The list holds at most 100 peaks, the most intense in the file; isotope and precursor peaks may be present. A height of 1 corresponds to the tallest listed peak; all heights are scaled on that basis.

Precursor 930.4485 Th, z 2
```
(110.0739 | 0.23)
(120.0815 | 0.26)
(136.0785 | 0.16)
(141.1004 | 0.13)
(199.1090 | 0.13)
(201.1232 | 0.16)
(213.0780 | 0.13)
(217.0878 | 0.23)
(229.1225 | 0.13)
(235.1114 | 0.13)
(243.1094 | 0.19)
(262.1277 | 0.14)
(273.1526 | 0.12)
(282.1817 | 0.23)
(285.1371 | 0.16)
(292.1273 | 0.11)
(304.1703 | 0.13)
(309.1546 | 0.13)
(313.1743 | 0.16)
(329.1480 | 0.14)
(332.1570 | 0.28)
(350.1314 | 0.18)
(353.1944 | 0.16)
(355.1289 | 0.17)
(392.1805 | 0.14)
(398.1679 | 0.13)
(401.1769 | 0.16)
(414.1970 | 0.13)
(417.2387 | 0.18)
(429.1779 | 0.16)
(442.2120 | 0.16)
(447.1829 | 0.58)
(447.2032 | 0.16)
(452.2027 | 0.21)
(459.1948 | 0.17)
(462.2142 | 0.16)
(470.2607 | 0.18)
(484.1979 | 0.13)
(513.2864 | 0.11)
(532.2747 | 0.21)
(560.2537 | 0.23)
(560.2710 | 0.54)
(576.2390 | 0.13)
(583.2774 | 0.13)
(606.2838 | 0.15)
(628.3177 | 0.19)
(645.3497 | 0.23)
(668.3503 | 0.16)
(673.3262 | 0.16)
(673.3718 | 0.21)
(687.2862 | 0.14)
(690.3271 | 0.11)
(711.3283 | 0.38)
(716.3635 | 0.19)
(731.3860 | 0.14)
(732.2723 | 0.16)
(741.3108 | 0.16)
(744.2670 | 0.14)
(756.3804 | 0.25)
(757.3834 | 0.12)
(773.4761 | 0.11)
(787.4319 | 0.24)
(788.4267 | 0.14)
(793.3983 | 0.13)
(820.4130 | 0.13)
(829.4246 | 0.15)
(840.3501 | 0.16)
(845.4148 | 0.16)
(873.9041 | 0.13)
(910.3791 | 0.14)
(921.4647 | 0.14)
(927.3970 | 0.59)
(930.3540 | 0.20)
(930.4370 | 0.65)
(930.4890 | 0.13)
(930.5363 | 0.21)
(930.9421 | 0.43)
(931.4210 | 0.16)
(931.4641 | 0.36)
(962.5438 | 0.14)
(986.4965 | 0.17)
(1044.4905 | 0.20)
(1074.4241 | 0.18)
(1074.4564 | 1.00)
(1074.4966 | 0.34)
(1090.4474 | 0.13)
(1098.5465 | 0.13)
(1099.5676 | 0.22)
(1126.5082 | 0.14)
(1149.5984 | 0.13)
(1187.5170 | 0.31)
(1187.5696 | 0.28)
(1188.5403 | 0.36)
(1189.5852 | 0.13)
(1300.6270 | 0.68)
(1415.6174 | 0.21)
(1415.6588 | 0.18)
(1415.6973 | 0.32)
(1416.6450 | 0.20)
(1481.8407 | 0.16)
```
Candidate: IPAYDLLFSENQMYR
Reliability: 99%
Other contenders: none close
Modifications: none
Formula: C85H126N20O25S
Backbone bonds with an ion: 9 of 14
Protein match: Myoferlin (TASK_LOCUS4243, A0A0R3W2Z5)
Precursor neutral mass: 1858.882 Da
Residues the ladder does not order: P2-A3, N11-R15
Assignments: 711.33 (y5) | 840.35 (y6) | 927.40 (y7) | 1074.46 (y8) | 1187.57 (y9) | 1300.63 (y10) | 1415.66 (y11) | 873.90 (y14(2+)) | 282.18 (b3) | 560.27 (b5) | 1149.60 (b10) | 452.20 (y3-NH3) | 910.38 (y7-NH3) | 532.27 (a5) | 921.46 (precursor-H2O(2+)) | 332.16 (internal-PAY) | 350.13 (internal-AYD) | 392.18 (internal-YDL) | 447.18 (internal-PAYD) | 120.08 (immonium F) | 136.08 (immonium Y)

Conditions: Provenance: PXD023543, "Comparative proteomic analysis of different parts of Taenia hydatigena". Source species: Taenia hydatigena. Peptides were produced with trypsin as the protease. Recorded on TripleTOF 5600.